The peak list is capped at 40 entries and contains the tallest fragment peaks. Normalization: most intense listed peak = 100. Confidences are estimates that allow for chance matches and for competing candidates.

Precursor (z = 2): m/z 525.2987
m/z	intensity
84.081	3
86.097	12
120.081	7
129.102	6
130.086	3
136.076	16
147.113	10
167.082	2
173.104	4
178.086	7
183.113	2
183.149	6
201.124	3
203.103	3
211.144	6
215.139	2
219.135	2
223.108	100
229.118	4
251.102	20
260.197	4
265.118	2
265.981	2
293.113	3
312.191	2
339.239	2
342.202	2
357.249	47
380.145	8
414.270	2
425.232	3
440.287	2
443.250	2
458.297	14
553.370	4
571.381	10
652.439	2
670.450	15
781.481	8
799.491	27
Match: SYEVLTPLK
Probability: 99%
Modifications: none; Formula: C49H80N10O15; Monoisotopic mass: 1048.5805 Da; Error: +2.3 ppm; Intensity explained: 91%; Bond coverage: 7 of 8; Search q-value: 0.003; Protein's organism: Homo sapiens; Measured neutral mass: 1048.583 Da; Stretches of unproven order: S1-Y2
Annotation: {"84.081": "Imm-K-NH3", "86.097": "Imm-L/I", "129.102": "y1-H2O", "130.086": "y1-NH3", "136.076": "Imm-Y", "147.113": "y1", "183.149": "internal-PL-CO", "201.124": "internal-EV-CO", "211.144": "internal-PL", "215.139": "internal-LT", "223.108": "a2", "229.118": "internal-EV", "251.102": "b2", "260.197": "y2", "265.118": "internal-YE-CO", "293.113": "internal-YE", "312.191": "internal-LTP", "339.239": "y3-H2O", "342.202": "internal-EVL", "357.249": "y3", "380.145": "b3", "440.287": "y4-H2O", "443.250": "internal-EVLT", "458.297": "y4", "553.370": "y5-H2O", "571.381": "y5", "652.439": "y6-H2O", "670.450": "y6", "781.481": "y7-H2O", "799.491": "y7"}

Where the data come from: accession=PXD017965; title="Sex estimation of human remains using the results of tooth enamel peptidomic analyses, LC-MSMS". Origin (species): Homo sapiens. Conditions of this sample: material: tooth enamel (archaeological remains). No digest: the peptides were measured without adding a protease. Which instrument? Q Exactive.